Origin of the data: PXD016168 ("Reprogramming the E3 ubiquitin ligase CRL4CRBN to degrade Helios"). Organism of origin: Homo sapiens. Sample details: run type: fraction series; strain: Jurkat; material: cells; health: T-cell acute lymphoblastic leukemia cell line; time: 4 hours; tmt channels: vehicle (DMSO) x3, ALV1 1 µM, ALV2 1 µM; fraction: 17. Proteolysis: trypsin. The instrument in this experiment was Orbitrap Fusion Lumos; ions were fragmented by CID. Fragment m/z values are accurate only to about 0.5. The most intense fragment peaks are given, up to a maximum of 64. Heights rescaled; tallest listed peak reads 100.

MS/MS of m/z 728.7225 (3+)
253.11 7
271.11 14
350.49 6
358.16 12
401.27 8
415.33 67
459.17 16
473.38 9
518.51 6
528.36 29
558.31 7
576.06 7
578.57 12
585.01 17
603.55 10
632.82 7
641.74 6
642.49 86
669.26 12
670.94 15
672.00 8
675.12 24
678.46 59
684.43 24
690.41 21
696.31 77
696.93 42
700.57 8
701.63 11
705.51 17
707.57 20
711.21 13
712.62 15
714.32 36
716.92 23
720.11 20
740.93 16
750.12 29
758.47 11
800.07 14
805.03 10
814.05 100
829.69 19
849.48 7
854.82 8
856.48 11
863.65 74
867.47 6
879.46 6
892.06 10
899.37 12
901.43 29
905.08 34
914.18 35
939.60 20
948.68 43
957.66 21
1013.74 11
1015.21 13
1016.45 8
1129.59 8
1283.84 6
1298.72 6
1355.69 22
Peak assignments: [(271.11, "y2"), (358.16, "y3"), (459.17, "y4"), (558.31, "y5"), (901.43, "y9"), (1129.59, "y11"), (1355.69, "y13"), (678.46, "y13(2+)"), (700.57, "b2"), (829.69, "b3"), (415.33, "b3(2+)"), (528.36, "b5(2+)"), (585.01, "b6(2+)"), (1283.84, "b7"), (642.49, "b7(2+)"), (670.94, "b8(2+)"), (714.32, "b9(2+)"), (750.12, "b10(2+)"), (814.05, "b11(2+)"), (863.65, "b12(2+)"), (914.18, "b13(2+)"), (957.66, "b14(2+)"), (253.11, "y2-18"), (705.51, "b9-18(2+)"), (805.03, "b11-18(2+)"), (854.82, "b12-18(2+)"), (905.08, "b13-18(2+)"), (948.68, "b14-18(2+)"), (669.26, "y6-17 or y13-18(2+)")]
Proposed peptide: [TMT6plex]-K[TMT6plex]IEPELDGSAQVTSHD, confident
Modified residues: a TMT 6/10/11-plex tag on the N-terminus and a TMT 6/10/11-plex tag on K1
Explained intensity: 62%
Bonds covered: 12 of 15
Protein's organism: Homo sapiens
Residues whose order the peaks leave open: K1-I2, P4-E5, H15-D16